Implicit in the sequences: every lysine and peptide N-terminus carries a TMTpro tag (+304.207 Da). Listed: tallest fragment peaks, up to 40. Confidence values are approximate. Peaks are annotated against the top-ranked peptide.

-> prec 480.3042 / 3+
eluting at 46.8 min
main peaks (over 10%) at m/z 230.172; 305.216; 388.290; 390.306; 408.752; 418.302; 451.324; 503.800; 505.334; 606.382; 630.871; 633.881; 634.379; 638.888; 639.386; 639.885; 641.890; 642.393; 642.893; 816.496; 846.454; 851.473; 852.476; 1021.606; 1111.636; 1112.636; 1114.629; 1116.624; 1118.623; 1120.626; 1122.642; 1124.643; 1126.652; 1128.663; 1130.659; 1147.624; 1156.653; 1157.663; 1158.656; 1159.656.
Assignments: y1 451.324, y6 1021.606, b1 418.302, b2 505.334, b3 606.382, y4-NH3 816.496, y4-NH3(2+) 408.752, a1 390.306, intact tag 305.216
Assignment: ISTPERK, 0.90
Modified residues: only the fixed ones
Error: +7.4 ppm
Explained intensity: 14%
Backbone bonds with an ion: 4 of 6
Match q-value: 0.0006
Source protein: Microtubule-associated protein 2 (Map2, P20357)
Precursor neutral mass: 1437.891 Da
Stretches of unproven order: P4-R6

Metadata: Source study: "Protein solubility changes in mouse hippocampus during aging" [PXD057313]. The sample was taken from Mus musculus. The sample: run type: fraction series; material: hippocampus; fraction: 1. The peptides come from proteins digested with trypsin. Mass spectrometer: Orbitrap Exploris 480. Fragmentation method: HCD.